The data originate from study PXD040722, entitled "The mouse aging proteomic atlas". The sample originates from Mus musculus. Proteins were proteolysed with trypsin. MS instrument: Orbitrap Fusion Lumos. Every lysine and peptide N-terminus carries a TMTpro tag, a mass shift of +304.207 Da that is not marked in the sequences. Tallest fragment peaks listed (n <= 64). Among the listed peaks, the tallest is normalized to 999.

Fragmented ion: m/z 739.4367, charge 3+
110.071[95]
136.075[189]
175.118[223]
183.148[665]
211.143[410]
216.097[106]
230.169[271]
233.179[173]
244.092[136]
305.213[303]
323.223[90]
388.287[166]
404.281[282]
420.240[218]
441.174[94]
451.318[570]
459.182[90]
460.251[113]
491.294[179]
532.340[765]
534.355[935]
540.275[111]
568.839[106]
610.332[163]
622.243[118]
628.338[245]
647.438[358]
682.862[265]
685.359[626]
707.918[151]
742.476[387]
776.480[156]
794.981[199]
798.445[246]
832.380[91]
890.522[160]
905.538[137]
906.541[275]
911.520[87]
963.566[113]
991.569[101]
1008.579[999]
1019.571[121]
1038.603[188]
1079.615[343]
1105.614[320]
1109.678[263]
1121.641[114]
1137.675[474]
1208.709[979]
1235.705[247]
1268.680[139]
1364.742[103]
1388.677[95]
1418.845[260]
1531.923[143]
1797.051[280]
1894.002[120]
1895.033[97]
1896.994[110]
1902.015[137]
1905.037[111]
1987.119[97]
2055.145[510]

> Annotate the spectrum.
175.12 [y(1)]; 460.25 [y(4)]; 628.34 [y(6)]; 685.36 [y(7)]; 798.45 [y(8)]; 911.52 [y(9)]; 1008.58 [y(10)]; 1079.62 [y(11)]; 1235.71 [y(13)]; 1364.74 [y(14)]; 1797.05 [y(15)]; 420.24 [b(1)]; 491.29 [b(3)^2+]; 1038.60 [b(4)]; 1137.68 [b(5)]; 1208.71 [b(6)]; 1418.85 [b(8)]; 1531.92 [b(9)]; 794.98 [b(10)^2+]; 610.33 [y(6)-18]; 890.52 [y(15)-17^2+]; 963.57 [b(3)-18]; 1109.68 [a(5)]; 183.15 [PL-28 internal]; 211.14 [PL internal]; 305.21 [tag ion]

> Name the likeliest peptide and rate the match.
#1 DKEGVAPLLGPASPTR: 99%

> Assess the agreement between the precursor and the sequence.
m/z calculated: 739.4347. Resulting error: +2.8 ppm.

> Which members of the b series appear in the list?
b1, b3, b4, b5, b6, b8, b9 and b10.